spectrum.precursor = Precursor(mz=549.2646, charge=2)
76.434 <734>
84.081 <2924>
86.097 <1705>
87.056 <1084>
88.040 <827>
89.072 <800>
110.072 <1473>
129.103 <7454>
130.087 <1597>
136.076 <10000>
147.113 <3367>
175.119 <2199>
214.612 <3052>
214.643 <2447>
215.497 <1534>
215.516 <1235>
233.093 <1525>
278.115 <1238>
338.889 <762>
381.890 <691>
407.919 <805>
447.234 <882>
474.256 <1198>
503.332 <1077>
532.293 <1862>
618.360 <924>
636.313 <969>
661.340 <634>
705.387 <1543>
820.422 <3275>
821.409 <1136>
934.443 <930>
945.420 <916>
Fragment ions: immonium K-NH3 84.081 | immonium L/I 86.097 | immonium N 87.056 | immonium D 88.040 | immonium Y 136.076 | y1 175.119 | b2 278.115 | y4 503.332 | y5 618.360 | y6 705.387 | y7 820.422 | y8 934.443
Best candidate: YNDSDLSKR
Estimated probability: 0.99
Modified residues: none; Elemental formula: C45H72N14O18; Precursor mass error: -0.2 ppm; Share of listed intensity explained: 44%; Protein: RNA-binding protein, putative (PF3D7_1004400, Q8IJZ3); Residues: 514-522; Measured neutral mass: 1096.515 Da

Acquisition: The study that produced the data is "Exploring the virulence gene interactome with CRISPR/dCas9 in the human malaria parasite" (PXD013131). Sample: Plasmodium falciparum 3D7. Sample details: strain: 3D7. The protein sample was treated with trypsin for digestion. The fragmentation method was HCD, and the measurements were made on Q Exactive HF-X.